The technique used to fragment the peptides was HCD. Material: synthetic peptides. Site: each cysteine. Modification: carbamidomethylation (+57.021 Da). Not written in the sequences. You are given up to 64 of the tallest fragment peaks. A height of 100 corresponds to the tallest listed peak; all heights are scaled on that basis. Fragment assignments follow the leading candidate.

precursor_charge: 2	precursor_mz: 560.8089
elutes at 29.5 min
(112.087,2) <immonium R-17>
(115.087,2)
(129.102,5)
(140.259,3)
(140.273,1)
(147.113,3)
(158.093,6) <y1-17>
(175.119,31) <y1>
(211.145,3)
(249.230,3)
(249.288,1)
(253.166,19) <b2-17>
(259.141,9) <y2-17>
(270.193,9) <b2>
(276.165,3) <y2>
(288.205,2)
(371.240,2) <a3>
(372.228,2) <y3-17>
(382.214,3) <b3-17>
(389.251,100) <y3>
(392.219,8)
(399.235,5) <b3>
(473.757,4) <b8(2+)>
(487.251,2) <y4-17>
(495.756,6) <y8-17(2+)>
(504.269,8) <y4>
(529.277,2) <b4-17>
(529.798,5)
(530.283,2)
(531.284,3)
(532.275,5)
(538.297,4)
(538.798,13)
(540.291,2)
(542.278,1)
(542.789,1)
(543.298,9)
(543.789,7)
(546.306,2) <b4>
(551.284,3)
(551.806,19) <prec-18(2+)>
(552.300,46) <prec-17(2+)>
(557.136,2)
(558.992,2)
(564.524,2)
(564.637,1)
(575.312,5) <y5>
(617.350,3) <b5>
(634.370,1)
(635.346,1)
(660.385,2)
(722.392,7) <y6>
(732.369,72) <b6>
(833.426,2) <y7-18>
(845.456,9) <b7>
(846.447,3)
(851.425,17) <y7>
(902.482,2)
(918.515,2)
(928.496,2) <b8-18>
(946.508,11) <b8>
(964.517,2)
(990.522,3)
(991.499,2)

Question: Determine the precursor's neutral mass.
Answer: The expression (m/z − 1.00728) × 2 evaluates to 1119.603 Da.

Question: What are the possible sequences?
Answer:
- IREFADLTR: 99%

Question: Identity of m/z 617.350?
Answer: The annotation at m/z 617.350 is b5, which stands for the first 5 residues (IREFA), charge 1+.

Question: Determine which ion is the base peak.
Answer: Ion: y3. m/z: 389.251. Corresponds to the last 3 residues (LTR), charge 1+.